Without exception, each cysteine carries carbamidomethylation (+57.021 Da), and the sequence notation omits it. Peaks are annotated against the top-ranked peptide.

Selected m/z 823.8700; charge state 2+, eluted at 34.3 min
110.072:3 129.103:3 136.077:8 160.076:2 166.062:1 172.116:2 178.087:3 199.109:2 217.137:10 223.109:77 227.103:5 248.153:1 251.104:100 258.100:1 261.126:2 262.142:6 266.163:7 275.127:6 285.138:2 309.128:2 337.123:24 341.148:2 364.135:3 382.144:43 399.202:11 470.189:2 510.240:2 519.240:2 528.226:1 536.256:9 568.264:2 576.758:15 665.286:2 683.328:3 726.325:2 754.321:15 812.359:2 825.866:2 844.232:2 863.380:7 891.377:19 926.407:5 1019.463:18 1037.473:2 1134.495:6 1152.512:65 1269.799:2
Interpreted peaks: 262.142 = y2 +KD; 399.202 = y3 +H; 536.256 = y4 +H; 683.328 = y5 +F; 812.359 = y6 +E; 926.407 = y7 +N; 528.226 = y8 2+ +E; 1152.512 = y9 +P; 576.758 = y9 2+; 251.104 = b2 +SY; 382.144 = b3 +M; 519.240 = y4-NH3; 1134.495 = y9-H2O; 364.135 = b3-H2O; 223.109 = a2; 199.109 = int PE-CO; 227.103 = int PE; 266.163 = int HK; 275.127 = int HH; 285.138 = int FH; 341.148 = int PEN; 470.189 = int PENE; 754.321 = int PENEFH; 110.072 = imm H; 136.077 = imm Y
Proposed sequence: SYMIPENEFHHKD (confident)
Mods: none
Calculated mass: 1645.7195 Da
Intensity explained: 79%
Bonds covered: 10 of 12
Protein match: THO complex subunit 2 (THOC2, Q8NI27)
Location: 1178-1190
Organism: Homo sapiens
Measured neutral mass: 1645.725 Da
Order not shown by the fragments: S1-Y2, K12-D13

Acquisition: Origin (species): Homo sapiens. Fragmentation technique: HCD.